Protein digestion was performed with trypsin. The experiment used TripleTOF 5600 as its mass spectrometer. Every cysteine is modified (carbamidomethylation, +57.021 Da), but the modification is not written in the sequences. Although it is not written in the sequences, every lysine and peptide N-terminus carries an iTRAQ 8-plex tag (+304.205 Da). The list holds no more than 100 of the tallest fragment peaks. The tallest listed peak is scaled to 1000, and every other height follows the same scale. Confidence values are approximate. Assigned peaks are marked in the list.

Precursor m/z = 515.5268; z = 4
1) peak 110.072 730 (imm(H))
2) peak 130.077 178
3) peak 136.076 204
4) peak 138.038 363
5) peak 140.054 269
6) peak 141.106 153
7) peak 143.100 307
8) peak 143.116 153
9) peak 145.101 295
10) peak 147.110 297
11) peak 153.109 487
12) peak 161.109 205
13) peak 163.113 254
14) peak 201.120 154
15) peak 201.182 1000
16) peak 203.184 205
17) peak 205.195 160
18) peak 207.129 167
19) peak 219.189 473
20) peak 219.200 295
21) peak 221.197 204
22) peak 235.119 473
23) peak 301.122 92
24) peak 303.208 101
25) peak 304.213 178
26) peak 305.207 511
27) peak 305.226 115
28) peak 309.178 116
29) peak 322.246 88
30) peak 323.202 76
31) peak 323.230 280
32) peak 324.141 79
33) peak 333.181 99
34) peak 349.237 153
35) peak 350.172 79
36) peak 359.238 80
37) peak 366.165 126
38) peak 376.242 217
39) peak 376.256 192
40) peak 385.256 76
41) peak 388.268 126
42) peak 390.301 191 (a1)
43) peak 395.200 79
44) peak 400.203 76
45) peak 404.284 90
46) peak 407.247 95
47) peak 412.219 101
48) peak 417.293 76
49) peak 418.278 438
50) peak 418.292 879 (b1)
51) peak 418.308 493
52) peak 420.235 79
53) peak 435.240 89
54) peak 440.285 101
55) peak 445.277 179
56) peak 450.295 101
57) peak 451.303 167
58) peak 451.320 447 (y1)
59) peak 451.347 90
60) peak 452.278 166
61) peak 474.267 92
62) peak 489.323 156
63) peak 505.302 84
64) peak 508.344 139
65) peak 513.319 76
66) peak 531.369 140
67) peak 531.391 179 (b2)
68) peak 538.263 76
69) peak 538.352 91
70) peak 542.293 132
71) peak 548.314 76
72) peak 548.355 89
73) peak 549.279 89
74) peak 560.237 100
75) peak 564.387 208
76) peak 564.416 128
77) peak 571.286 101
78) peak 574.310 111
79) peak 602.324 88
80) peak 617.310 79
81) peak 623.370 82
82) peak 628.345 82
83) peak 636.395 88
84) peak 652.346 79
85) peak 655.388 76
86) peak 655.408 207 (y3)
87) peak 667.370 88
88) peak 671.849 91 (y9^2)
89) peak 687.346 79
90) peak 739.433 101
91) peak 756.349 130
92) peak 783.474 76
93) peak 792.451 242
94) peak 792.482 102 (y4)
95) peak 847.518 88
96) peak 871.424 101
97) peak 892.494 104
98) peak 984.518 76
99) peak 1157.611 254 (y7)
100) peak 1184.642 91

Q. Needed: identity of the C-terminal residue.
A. Lysine, K.

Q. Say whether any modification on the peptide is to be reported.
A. No modifications to list.

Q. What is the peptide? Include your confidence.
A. IIADGQPHMHGFK (strong)